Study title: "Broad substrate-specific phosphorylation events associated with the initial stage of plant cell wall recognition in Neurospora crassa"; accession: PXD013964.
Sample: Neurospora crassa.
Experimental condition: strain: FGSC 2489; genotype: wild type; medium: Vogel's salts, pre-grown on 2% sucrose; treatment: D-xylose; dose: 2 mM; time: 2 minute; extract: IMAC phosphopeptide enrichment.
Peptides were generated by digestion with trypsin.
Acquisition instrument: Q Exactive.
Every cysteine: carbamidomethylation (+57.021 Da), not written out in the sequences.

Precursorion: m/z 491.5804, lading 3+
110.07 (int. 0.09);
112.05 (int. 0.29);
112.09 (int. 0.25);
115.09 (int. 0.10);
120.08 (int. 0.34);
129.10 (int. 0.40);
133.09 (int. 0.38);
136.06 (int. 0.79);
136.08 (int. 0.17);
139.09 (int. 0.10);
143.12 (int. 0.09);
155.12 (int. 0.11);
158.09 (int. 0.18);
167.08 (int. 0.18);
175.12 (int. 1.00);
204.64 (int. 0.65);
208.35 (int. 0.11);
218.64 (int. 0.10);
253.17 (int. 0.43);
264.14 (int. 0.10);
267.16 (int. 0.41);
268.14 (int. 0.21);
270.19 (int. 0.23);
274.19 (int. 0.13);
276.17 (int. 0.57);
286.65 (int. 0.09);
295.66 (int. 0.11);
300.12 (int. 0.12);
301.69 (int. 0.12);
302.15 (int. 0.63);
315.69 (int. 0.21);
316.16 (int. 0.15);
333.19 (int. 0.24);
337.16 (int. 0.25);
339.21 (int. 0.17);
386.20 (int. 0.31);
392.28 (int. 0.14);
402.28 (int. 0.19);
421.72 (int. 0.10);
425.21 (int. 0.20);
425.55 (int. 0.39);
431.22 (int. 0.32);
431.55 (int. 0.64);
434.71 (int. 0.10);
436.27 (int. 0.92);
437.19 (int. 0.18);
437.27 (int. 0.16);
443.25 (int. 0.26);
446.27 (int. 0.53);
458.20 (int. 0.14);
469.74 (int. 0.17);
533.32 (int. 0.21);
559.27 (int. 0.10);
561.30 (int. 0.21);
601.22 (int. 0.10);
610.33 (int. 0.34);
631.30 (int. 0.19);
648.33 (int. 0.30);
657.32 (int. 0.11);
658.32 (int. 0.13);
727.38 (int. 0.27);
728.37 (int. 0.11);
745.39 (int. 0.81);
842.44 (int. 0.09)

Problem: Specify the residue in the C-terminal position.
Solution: Residue: arginine (R).

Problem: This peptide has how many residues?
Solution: Length: 13 residues.

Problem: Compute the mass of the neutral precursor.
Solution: 1471.719 Da, which is the difference m/z − 1.00728 multiplied by 3.

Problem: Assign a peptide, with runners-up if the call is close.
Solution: LRS[+79.9663]PPPPSDIASR, confident, 99%

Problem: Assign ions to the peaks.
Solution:
175.12: y1
333.19: y3
446.27: y4
561.30: y5
648.33: y6
745.39: y7
842.44: y8
421.72: y8 2+
270.19: b2
437.19: b3
631.30: b5
158.09: y1-NH3
727.38: y7-H2O
253.17: b2-NH3
339.21: b3-H3PO4
436.27: b4-H3PO4
218.64: b4-H3PO4 2+
533.32: b5-H3PO4
267.16: b5-H3PO4 2+
315.69: b6-H3PO4 2+
300.12: int. PSD
112.09: Imm-R-NH3

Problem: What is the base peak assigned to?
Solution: m/z 175.12 is identified as y1, representing the last residue (R), charge 1+.